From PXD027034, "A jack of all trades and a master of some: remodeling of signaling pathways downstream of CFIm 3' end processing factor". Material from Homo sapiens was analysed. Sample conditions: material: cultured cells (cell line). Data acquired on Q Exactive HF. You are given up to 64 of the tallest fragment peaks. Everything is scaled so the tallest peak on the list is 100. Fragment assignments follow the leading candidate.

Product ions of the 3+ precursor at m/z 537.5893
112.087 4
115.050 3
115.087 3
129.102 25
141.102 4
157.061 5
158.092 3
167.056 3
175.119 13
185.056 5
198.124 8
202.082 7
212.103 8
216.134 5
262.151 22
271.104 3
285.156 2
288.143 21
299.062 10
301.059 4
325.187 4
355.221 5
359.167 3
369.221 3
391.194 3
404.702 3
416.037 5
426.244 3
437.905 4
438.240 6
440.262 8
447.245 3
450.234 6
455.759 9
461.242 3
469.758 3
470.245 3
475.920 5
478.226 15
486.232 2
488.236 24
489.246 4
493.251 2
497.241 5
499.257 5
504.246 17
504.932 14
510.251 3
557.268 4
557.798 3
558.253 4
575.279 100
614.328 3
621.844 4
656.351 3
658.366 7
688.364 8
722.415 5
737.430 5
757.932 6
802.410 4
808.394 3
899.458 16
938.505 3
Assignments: immonium R-NH3 at 112.087; y1-NH3 at 158.092; y1 at 175.119; b2-NH3 at 185.056; KS-H2O internal at 198.124; b2 at 202.082; PN internal at 212.103; KS internal at 216.134; y2 at 262.151; b3-H3PO4 at 271.104; y5^2+ at 288.143; PNL internal at 325.187; y3 at 391.194; y8^2+ at 450.234; b9-H3PO4^2+ at 469.758; y4 at 478.226; b5-H3PO4 at 486.232; p-H3PO4^3+ at 504.932; y5-H2O at 557.268; y10^2+ at 557.798; y5-NH3 at 558.253; y5 at 575.279; b6-H3PO4 at 614.328; y11^2+ at 621.844; y12-H3PO4^2+ at 656.351; y6 at 688.364; y7 at 802.410; y8 at 899.458; b9-H3PO4 at 938.505
Peptide candidates:
1. SNS(ph)KSKPNLPSESR 98%
Elemental formula: C62H108N21O27P; Calculated mass: 1609.7461 Da; Cleavages seen: 11 of 13; Precursor neutral mass: 1609.746 Da; Residues the ladder does not order: S1-N2, S5-K6